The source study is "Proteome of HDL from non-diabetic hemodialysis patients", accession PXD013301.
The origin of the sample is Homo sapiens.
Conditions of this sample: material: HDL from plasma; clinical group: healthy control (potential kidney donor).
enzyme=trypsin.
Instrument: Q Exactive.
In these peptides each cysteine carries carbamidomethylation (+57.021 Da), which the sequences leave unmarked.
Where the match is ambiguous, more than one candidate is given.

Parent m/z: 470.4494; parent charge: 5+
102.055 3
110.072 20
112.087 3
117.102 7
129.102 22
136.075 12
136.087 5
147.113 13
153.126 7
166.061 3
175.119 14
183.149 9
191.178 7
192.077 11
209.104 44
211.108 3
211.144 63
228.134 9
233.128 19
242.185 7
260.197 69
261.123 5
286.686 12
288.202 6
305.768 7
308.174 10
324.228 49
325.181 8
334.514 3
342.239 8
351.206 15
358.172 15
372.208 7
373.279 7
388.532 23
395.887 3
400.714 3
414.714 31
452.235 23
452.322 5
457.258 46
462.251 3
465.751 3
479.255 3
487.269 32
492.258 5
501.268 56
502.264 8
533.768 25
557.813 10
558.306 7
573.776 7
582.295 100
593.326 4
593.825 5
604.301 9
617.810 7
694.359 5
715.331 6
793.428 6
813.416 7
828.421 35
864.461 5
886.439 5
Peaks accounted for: 175.119 y1, 286.686 y4^2+, 351.206 y5^2+, 452.235 y7^2+, 533.768 y8^2+, 582.295 y9^2+, 388.532 y9^3+, 617.810 y10^2+, 209.104 b2, 308.174 b3, 864.461 b8, 501.268 b9^2+, 334.514 b9^3+, 557.813 b10^2+, 372.208 b10^3+, 593.326 b11^2+, 395.887 b11^3+, 886.439 y7-NH3, 573.776 y9-NH3^2+, 492.258 b9-H2O^2+, 233.128 internal PY-CO, 261.123 internal PY, 102.055 imm(E), 110.072 imm(H), 112.087 imm(R-NH3), 136.075 imm(Y), 593.825 b11^2+ iso1
Candidate peptides:
* AHVDALRTHLAPYSDELRQR [0.99]
PTMs: none; Error: -1.7 ppm; Share of listed intensity explained: 45%; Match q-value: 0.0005; Protein match: Apolipoprotein A-I (APOA1, P02647); Species: Homo sapiens